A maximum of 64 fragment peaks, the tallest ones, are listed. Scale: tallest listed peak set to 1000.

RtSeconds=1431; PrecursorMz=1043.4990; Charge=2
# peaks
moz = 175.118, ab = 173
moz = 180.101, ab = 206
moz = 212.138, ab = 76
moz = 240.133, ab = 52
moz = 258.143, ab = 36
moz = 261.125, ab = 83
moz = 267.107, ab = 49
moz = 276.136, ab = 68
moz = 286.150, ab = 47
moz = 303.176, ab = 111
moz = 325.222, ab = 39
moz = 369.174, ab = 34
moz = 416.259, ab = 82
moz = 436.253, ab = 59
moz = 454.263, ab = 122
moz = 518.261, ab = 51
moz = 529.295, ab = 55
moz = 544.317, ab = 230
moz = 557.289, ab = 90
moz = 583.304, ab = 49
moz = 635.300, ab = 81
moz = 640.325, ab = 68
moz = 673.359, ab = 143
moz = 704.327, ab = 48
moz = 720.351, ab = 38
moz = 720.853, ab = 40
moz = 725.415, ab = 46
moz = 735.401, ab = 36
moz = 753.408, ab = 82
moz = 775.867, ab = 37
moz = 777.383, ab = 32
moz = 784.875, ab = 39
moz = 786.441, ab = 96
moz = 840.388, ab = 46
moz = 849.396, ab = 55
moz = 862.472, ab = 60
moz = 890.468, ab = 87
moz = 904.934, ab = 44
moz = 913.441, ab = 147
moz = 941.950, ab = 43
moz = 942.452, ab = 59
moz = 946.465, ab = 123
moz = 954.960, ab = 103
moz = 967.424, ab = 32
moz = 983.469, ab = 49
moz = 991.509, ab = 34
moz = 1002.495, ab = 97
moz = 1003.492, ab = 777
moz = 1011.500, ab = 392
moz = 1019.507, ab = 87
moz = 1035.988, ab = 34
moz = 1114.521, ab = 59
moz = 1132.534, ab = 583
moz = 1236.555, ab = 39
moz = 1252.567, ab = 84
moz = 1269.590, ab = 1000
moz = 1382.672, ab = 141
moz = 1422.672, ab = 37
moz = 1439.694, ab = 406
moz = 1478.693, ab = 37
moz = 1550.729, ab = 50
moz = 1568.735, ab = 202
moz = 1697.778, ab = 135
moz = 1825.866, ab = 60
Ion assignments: 175.118: y1 | 303.176: y2 | 416.259: y3 | 544.317: y4 | 673.359: y5 | 786.441: y6 | 946.465: y7 | 1003.492: y8 | 1132.534: y9 | 1269.590: y10 | 635.300: y10^2 | 1382.672: y11 | 1439.694: y12 | 720.351: y12^2 | 1568.735: y13 | 784.875: y13^2 | 1697.778: y14 | 849.396: y14^2 | 1825.866: y15 | 913.441: y15^2 | 261.125: b2 | 518.261: b4 | 704.327: b6 | 286.150: y2-17 | 1114.521: y9-18 | 1252.567: y10-17 | 1422.672: y12-17 | 1550.729: y13-18 | 775.867: y13-18^2 | 840.388: y14-18^2 | 904.934: y15-17^2 | 325.222: b3-64 | 454.263: b4-64 | 583.304: b5-64 | 640.325: b6-64 | 753.408: b7-64 | 890.468: b8-64 | 1019.507: b9-64 | 1236.555: b11-64 | 1478.693: b13-64 | 1011.500: prec-64^2 | 240.133: int. KE-18 | 258.143: int. KE | 267.107: int. HE | 276.136: int. M[Oxidation]K | 720.853: y12^2 M+1
Top candidate: IM[Oxidation]KEEGIHEGC[Carbamidomethyl]IEQIQR
Certainty: 99%
Alternative assignments: n/a
Modified residues: oxidation on M2 and carbamidomethylation on C11; Calculated monoisotopic mass: 2084.9983 Da; Precursor error: -7.1 ppm; Intensity explained: 85%; Bonds covered: 15 of 16; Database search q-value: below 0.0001; Source protein: Enoyl-[acyl-carrier-protein] reductase [NADH] (fabV, A5FE91); Protein positions: 293-309; Neutral mass: 2084.983 Da

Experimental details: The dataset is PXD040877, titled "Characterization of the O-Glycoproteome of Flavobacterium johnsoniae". The biological material was derived from Flavobacterium johnsoniae UW101. Sample details: strain: UW101; material: soluble fraction; extract: SDS-PAGE gel bands, trypsin digest. Protein digestion was performed with trypsin. Acquisition was done on Orbitrap Fusion Lumos.